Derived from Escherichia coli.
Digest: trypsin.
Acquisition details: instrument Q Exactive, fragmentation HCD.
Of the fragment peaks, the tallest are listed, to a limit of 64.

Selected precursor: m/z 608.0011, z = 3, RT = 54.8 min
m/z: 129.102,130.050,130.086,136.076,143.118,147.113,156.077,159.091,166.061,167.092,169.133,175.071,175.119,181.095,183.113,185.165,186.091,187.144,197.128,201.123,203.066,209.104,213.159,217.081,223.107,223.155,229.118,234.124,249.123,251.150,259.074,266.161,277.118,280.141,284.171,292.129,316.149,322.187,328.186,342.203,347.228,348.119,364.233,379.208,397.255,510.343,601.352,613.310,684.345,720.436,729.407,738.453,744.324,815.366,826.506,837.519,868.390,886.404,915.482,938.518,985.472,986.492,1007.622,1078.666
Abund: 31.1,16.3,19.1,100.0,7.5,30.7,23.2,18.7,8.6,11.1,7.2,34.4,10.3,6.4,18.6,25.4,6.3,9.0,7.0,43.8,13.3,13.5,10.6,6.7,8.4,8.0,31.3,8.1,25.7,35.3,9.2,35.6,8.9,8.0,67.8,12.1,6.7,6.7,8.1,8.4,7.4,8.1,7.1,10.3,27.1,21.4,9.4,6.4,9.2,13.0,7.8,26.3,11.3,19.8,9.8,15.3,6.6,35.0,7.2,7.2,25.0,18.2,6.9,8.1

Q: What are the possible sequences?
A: {"DSYQLHAAVVEVIIHK": 0.99}

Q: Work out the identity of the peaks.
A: y1 147.113, y2 284.171, y3 397.255, y4 510.343, y6 738.453, y7 837.519, y9 1007.622, y10 1078.666, b2 203.066, b6 744.324, b7 815.366, b8 886.404, b9 985.472, y1-H2O 129.102, y1-NH3 130.086, y2-H2O 266.161, y6-H2O 720.436, b3-H2O 348.119, b8-H2O 868.390, a2 175.071, internal-VI-CO 185.165, internal-VE-CO 201.123, internal-HA 209.104, internal-VI 213.159, internal-LH-CO 223.155, internal-VE 229.118, internal-LH 251.150, internal-HAA 280.141, internal-YQ 292.129, internal-LHA 322.187, internal-VVE 328.186, internal-EVI 342.203, internal-IIH 364.233, internal-QLH 379.208, Imm-Y 136.076

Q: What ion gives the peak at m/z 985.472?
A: You are looking at b9 at m/z 985.472, which corresponds to the first 9 residues (DSYQLHAAV), charge 1+.